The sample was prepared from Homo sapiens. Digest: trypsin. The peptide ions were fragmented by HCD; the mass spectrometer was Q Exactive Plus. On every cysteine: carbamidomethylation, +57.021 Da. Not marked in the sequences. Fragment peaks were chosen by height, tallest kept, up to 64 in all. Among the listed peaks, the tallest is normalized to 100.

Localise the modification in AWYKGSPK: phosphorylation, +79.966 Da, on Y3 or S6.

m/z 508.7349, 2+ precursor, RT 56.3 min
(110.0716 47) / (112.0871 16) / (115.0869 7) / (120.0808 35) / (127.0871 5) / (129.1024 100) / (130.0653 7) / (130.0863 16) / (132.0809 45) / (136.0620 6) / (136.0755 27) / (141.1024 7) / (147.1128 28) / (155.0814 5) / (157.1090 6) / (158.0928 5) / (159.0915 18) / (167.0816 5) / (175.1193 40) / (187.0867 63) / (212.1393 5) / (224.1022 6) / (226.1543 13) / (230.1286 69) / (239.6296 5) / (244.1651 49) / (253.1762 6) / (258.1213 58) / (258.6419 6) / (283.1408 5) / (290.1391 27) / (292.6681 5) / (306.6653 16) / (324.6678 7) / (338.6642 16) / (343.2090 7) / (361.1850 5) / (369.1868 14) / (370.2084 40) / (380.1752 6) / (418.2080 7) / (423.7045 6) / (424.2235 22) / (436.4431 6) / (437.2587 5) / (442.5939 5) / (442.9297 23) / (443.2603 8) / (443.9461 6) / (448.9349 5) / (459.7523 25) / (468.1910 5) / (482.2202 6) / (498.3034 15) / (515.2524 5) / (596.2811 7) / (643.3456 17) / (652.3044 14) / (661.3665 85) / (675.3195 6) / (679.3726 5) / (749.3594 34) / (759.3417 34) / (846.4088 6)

Agreement with y4 at 468.1910 and y5 at 596.2811 is found for S6 but not for Y3. Assigned site S6: AWYKGS[Phospho]PK.

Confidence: 99%
Peak annotations: 129.1024 = y1-H2O | 130.0863 = y1-NH3 | 136.0755 = Imm-Y | 147.1128 = y1 | 159.0915 = Imm-W | 226.1543 = y2-H2O | 230.1286 = a2 | 244.1651 = y2 | 258.1213 = b2 | 370.2084 = y4-H3PO4 | 380.1752 = y6²⁺ | 424.2235 = y7-H3PO4²⁺ | 468.1910 = y4 | 498.3034 = y5-H3PO4 | 596.2811 = y5 | 661.3665 = y6-H3PO4 | 675.3195 = b6-H3PO4 | 759.3417 = y6